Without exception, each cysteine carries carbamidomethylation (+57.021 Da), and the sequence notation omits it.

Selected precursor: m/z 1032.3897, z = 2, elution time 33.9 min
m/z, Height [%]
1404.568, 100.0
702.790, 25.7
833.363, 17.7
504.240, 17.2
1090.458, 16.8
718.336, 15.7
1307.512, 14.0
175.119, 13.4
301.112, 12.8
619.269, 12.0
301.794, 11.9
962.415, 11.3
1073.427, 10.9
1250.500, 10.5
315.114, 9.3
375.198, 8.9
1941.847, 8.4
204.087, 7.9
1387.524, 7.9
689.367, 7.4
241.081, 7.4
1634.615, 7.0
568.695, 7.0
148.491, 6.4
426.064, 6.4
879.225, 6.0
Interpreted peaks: y1 +R 175.12; y3 +AE 375.20; y4 +E 504.24; y5 +D 619.27; y6 +V 718.34; y7 +D 833.36; y8 +E 962.42; y9 +Q 1090.46; y10 +C 1250.50; y11 +G 1307.51; y12 +P 1404.57; y12++ 702.79; y14 +DD 1634.62; b3 +GDQ 301.11; y9-NH3 1073.43; y12-NH3 1387.52; int(PGC) 315.11
Leading candidate: GDQEDDPGCQEDVDEAER (0.99)
Modifications: only the fixed ones
Precursor error: -0.5 ppm
Intensity explained: 82%
Bonds covered: 13 of 17
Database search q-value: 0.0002
Protein's organism: Mus musculus
Order taken from the database: G1-Q3, A16-E17

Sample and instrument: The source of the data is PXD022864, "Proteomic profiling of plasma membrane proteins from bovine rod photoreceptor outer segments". The study's record names Bos taurus and Mus musculus. The sample: material: retina serial section; section number: 2. Digestion protease: trypsin. Note that the data were acquired on Q Exactive HF with HCD fragmentation.